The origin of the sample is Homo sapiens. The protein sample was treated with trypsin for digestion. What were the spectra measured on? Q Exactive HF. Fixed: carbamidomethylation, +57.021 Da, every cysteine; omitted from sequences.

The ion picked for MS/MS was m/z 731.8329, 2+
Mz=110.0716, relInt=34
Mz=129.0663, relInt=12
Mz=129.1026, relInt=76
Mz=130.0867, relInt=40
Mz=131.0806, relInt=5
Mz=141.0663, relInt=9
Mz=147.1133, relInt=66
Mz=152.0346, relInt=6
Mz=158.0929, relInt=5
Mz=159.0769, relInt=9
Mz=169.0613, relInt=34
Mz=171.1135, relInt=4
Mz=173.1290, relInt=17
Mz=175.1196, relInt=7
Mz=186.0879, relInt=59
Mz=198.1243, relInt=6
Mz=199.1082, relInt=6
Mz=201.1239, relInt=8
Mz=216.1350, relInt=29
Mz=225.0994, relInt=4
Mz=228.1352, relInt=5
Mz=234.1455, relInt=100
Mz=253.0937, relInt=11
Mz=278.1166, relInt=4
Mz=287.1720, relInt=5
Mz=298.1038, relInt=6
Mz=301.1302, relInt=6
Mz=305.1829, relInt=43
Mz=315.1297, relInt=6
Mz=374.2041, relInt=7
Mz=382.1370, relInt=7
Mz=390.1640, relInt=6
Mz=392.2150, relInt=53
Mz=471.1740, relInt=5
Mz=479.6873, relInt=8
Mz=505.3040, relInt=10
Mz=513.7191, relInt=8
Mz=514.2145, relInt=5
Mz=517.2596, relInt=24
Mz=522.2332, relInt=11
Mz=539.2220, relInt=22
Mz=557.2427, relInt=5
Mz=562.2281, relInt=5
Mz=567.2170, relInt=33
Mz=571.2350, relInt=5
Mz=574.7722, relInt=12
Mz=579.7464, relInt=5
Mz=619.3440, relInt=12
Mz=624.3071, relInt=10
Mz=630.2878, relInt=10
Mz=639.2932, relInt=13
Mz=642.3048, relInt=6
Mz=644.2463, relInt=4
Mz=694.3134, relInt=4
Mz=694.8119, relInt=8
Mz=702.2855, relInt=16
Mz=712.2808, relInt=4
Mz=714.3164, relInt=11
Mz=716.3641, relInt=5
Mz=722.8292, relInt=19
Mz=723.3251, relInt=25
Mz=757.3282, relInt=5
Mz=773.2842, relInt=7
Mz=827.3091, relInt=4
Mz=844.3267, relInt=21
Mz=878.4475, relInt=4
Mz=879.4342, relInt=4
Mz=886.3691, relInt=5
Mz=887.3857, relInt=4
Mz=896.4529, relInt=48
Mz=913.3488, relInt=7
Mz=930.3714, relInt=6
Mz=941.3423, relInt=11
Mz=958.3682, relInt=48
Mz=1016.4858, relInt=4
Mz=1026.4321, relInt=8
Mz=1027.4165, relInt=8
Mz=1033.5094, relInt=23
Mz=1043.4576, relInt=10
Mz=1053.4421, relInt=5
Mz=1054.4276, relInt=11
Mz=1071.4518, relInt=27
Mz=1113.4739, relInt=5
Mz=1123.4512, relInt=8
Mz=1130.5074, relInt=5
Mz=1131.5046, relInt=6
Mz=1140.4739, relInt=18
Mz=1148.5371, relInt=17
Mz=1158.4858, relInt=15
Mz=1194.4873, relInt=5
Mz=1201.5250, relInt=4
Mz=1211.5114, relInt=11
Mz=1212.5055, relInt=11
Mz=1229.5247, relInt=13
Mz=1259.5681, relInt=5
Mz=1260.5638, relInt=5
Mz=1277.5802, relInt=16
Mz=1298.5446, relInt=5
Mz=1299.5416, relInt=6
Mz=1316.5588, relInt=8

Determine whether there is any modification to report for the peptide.
Nope.

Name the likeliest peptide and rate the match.
GQEDHYNNLSASK
Estimated confidence: confident, 99%

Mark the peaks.
147.1133	y1
234.1455	y2
305.1829	y3
392.2150	y4
505.3040	y5
619.3440	y6
896.4529	y8
1033.5094	y9
517.2596	y9++
1148.5371	y10
574.7722	y10++
1277.5802	y11
639.2932	y11++
186.0879	b2
315.1297	b3
567.2170	b5
844.3267	b7
958.3682	b8
479.6873	b8++
1071.4518	b9
1158.4858	b10
579.7464	b10++
1229.5247	b11
1316.5588	b12
129.1026	y1-H2O
130.0867	y1-NH3
216.1350	y2-H2O
287.1720	y3-H2O
374.2041	y4-H2O
716.3641	y7-NH3
878.4475	y8-H2O
1016.4858	y9-NH3
1131.5046	y10-NH3
1259.5681	y11-H2O
1260.5638	y11-NH3
630.2878	y11-H2O++
694.3134	y12-H2O++
694.8119	y12-NH3++
169.0613	b2-NH3
298.1038	b3-NH3
941.3423	b8-NH3
471.1740	b8-NH3++
1053.4421	b9-H2O
1054.4276	b9-NH3
1140.4739	b10-H2O
571.2350	b10-NH3++
1211.5114	b11-H2O
1212.5055	b11-NH3
1298.5446	b12-H2O
158.0929	a2
539.2220	a5
930.3714	a8
1043.4576	a9
1201.5250	a11
722.8292	precursor-H2O++
723.3251	precursor-NH3++
131.0806	int SA-CO
141.0663	int SA-H2O
159.0769	int SA
173.1290	int LS-CO
201.1239	int LS
225.0994	int DH-CO
228.1352	int NL
253.0937	int DH
278.1166	int YN
301.1302	int HY
382.1370	int EDH
110.0716	immonium H
1299.5416	b12-H2O iso1

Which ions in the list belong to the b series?
b2, b3, b5, b7, b8, b9, b10, b11 and b12.

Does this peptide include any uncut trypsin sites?
Missed cleavages: none.

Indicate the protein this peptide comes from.
Keratin, type I cytoskeletal 19 (KRT19, P08727), residues 386 to 398.